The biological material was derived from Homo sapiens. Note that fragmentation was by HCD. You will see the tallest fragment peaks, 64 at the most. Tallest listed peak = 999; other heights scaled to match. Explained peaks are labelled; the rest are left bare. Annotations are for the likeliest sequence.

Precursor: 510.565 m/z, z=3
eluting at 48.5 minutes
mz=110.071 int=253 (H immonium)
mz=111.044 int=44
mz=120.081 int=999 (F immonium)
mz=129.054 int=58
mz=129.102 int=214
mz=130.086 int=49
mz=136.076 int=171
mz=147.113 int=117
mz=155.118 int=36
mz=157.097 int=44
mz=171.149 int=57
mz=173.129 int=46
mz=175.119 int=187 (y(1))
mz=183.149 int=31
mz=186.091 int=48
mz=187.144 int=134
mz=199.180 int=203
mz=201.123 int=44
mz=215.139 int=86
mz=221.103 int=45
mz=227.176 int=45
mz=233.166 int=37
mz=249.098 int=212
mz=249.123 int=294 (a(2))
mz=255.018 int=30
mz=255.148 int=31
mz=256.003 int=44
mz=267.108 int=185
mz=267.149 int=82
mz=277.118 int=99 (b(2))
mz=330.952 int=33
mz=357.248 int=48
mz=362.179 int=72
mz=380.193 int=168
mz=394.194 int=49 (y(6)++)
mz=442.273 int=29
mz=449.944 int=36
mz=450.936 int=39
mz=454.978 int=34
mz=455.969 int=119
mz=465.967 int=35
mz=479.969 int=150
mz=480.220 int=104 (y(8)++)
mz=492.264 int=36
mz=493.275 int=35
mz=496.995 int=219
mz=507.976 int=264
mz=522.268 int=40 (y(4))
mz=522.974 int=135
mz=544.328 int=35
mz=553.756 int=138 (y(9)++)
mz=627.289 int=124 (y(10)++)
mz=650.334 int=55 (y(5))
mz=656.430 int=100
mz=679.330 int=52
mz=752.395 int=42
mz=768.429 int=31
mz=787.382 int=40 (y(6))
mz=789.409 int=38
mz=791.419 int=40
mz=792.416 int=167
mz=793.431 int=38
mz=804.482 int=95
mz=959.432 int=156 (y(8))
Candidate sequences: {"FEFFGDHQEAFR": "very high, 99%"}
Mods: none
Molecular formula: C72H92N18O20
Theoretical neutral mass: 1528.6735 Da
Matched intensity: 38%
Cleavages seen: 7 of 11
Protein: Natural cytotoxicity triggering receptor 3 ligand 1 (NCR3LG1, Q68D85)
Position in protein: 79-90
Observed mass: 1528.673 Da